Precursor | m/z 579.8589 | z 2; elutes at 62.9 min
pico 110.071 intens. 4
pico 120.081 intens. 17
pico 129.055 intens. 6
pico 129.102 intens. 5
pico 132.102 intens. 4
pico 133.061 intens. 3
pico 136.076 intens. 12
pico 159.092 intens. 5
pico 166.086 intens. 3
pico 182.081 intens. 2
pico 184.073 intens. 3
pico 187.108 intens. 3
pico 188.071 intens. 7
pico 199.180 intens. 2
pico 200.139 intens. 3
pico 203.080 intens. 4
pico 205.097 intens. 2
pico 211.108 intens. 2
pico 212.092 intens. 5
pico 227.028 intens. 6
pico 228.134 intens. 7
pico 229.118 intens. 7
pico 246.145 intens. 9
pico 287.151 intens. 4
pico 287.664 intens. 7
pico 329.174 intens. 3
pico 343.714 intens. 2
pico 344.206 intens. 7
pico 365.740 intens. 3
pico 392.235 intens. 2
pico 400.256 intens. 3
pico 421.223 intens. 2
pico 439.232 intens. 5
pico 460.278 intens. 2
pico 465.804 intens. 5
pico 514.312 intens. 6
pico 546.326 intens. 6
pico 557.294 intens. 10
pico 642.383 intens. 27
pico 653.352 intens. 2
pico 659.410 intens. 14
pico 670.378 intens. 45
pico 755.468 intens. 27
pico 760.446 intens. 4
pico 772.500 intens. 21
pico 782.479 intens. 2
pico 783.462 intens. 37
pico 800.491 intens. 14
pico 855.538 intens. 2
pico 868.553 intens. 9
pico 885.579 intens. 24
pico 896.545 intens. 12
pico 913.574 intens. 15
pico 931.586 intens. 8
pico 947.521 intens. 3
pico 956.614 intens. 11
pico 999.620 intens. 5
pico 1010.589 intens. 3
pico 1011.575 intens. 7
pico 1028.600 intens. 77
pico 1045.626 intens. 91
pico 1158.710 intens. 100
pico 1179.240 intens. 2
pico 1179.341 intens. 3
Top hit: FRRNLILNL, very strong, 99%
PTMs: none | Elemental formula: C53H91N17O12 | Theoretical neutral mass: 1157.7033 Da | Precursor error: -0.1 ppm | Intensity explained: 45% | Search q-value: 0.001 | Organism: Homo sapiens
Annotation: 132.102 -> y1, 246.145 -> y2, 855.538 -> y7, 460.278 -> b3, 287.664 -> b4(2+), 344.206 -> b5(2+), 800.491 -> b6, 913.574 -> b7, 514.312 -> b8(2+), 228.134 -> y2-H2O, 229.118 -> y2-NH3, 287.151 -> b2-NH3, 557.294 -> b4-NH3, 670.378 -> b5-NH3, 782.479 -> b6-H2O, 783.462 -> b6-NH3, 392.235 -> b6-NH3(2+), 896.545 -> b7-NH3, 1010.589 -> b8-NH3, 885.579 -> a7, 1158.710 -> p, 120.081 -> Imm-F

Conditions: The sample comes from Homo sapiens. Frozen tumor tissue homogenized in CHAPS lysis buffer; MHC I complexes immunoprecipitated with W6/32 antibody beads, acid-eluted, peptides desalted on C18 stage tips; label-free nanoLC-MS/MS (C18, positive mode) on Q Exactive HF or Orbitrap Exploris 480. Conditions of this sample: material: lung tumor tissue; clinical group: non-small cell lung carcinoma; extract: MHC class I immunoprecipitation (W6/32), eluted peptides. Sample preparation did not include digestion with a protease.